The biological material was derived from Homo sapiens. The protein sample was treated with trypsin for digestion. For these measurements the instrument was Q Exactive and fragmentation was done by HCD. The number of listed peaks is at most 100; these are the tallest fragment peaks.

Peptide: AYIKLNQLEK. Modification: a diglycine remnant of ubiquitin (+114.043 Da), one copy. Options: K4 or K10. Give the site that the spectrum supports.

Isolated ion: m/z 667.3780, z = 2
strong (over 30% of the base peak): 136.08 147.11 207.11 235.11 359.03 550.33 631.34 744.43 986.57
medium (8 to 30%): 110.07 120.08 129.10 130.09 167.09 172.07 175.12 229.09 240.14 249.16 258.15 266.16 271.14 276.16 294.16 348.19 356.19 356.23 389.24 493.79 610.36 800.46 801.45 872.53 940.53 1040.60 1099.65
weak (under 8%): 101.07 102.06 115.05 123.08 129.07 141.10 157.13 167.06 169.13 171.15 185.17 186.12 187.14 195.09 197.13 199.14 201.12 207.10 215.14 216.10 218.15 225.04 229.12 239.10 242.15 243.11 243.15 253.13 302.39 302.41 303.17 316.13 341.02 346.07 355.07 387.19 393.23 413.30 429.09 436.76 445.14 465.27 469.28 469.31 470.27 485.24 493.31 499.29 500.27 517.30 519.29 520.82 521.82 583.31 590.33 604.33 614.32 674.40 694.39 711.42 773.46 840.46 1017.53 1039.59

AYIK[+114.0429]LNQLEK, with K4 as the site. y(1) at 147.11, y(2) at 276.16 and y(6) at 744.43: consistent with K4, not with K10.

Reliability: almost certain
Assigned peaks: [(101.07, "imm. Q"), (102.06, "imm. E"), (129.10, "y(1)-H2O"), (130.09, "y(1)-NH3"), (136.08, "imm. Y"), (147.11, "y(1)"), (207.11, "a(2)"), (235.11, "b(2)"), (242.15, "QL internal"), (243.11, "NQ internal"), (258.15, "y(2)-H2O"), (276.16, "y(2)"), (348.19, "b(3)"), (356.19, "LNQ internal"), (356.23, "IK[+114.0429] internal"), (389.24, "y(3)"), (469.28, "LNQL internal"), (469.31, "IK[+114.0429]L internal"), (470.27, "K[+114.0429]LN internal"), (485.24, "NQLE internal"), (493.79, "y(7) 2+"), (499.29, "y(4)-H2O"), (500.27, "y(4)-NH3"), (517.30, "y(4)"), (519.29, "YIK[+114.0429] internal"), (550.33, "y(8) 2+"), (590.33, "b(4)"), (614.32, "y(5)-NH3"), (631.34, "y(5)"), (744.43, "y(6)"), (986.57, "y(7)"), (1040.60, "b(8)-H2O"), (1099.65, "y(8)")]